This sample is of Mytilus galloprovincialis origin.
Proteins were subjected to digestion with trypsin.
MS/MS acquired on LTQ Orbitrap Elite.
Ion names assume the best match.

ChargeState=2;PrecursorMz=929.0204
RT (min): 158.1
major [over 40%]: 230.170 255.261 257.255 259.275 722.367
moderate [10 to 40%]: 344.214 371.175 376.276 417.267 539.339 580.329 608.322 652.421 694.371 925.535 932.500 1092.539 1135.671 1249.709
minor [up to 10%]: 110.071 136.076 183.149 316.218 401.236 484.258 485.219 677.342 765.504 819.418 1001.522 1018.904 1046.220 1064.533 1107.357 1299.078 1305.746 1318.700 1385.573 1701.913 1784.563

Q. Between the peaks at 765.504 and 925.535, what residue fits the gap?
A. A gap of 160.031 fits cysteine (C) with carbamidomethylation, residue mass 160.031.

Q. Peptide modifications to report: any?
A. Yes, as follows: a TMT 6/10/11-plex tag on the N-terminus, carbamidomethylation on C7 and a TMT 6/10/11-plex tag on K11.

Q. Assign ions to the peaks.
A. y1 +K[TMT6plex] 376.276; y2 +Y 539.339; y3 +I 652.421; y4 +I 765.504; y5 +C[Carbamidomethyl] 925.535; y7 +PI 1135.671; y8 +N 1249.709; b1 +[TMT6plex]-N 344.214; b3 +TY 608.322; b4 +N 722.367; b5 +P 819.418; b6 +I 932.500; b7 +C[Carbamidomethyl] 1092.539; b9 +II 1318.700; a1 316.218; a2 417.267; a3 580.329; a4 694.371; a7 1064.533; int PIC[Carbamidomethyl] 371.175; int PIC[Carbamidomethyl]I 484.258; int NPIC[Carbamidomethyl] 485.219; immonium Y 136.076; cleaved tag 230.170

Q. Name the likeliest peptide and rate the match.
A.
  [TMT6plex]-NTYNPIC[Carbamidomethyl]IIYK[TMT6plex] (firm)

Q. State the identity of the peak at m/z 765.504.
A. At m/z 765.504: y4, corresponding to the last 4 residues (IIYK), charge 1+.